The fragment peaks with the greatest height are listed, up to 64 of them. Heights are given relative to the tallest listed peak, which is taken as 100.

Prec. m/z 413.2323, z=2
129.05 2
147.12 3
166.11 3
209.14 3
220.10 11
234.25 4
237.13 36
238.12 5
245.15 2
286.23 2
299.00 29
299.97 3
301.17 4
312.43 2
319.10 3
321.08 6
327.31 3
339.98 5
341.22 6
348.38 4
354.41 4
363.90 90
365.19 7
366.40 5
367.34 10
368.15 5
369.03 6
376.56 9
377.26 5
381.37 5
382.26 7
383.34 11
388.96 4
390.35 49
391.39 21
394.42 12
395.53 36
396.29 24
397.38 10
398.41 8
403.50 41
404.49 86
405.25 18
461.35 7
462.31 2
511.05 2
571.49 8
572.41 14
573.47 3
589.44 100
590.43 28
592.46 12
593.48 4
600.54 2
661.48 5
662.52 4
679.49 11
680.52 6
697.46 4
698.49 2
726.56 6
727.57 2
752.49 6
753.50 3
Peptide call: VHQNLSK
Estimated probability: 95%
Modifications: none
Formula: C35H60N12O11
Theoretical neutral mass: 824.4505 Da
Precursor error: -0.5 ppm
Matched intensity: 51%
Bonds covered: 5 of 6
Observed mass: 824.450 Da
Fragment ions: 589.44 is y5, 363.90 is y6²⁺, 404.49 is p-H2O²⁺, 237.13 is b2, 590.43 is y5 13C, 572.41 is y5-NH3, 592.46 is b5, 679.49 is b6, 571.49 is y5-H2O, 365.19 is b3, 680.52 is b6 13C, 726.56 is y6, 661.48 is b6-H2O, 348.38 is b3-NH3, 234.25 is y2, 593.48 is b5 13C, 209.14 is a2, 573.47 is y5-NH3 13C, 147.12 is y1, 727.57 is y6 13C

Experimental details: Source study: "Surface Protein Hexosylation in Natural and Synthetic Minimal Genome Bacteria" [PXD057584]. The study's record names Mycoplasmoides genitalium G37 and Mycoplasma mycoides subsp. capri str. GM12. Sample details: strain: JCVI-Syn3A; material: membrane-enriched cell fraction; genotype: synthetic minimal genome; medium: SP4 medium with 3 mg/mL maltose; time: stationary phase; extract: trypsin/Lys-C digest, C18 cleanup. The sample was digested using trypsin. The peptides were measured on LTQ Orbitrap Velos Pro. Fragment masses are of low resolution, good to about 0.5 m/z.